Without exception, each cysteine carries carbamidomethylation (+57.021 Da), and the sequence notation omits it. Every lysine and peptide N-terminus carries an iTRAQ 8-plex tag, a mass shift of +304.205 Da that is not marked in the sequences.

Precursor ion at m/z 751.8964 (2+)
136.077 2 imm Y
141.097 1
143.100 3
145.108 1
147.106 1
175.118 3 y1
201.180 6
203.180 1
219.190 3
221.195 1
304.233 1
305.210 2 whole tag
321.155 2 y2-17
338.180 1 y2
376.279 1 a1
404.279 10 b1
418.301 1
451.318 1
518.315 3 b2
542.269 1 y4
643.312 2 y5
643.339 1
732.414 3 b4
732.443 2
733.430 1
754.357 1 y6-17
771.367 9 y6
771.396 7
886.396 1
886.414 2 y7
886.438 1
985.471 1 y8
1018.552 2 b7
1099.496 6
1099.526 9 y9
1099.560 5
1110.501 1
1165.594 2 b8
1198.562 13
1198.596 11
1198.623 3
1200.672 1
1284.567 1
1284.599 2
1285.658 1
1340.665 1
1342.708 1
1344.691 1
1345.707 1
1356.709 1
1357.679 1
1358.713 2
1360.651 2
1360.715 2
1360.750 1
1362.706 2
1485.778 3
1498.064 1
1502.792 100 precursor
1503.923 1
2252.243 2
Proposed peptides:
1) VNVDQTGFYR | near certain
Mods: only the fixed ones
Monoisotopic mass: 1501.7832 Da
Precursor mass error: -3.3 ppm
Matched intensity: 61%
Cleavages seen: 9 of 9
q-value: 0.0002

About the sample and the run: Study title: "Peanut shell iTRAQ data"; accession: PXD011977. The sample derives from Arachis hypogaea. The proteins had been digested by trypsin. Note that the instrument was TripleTOF 5600.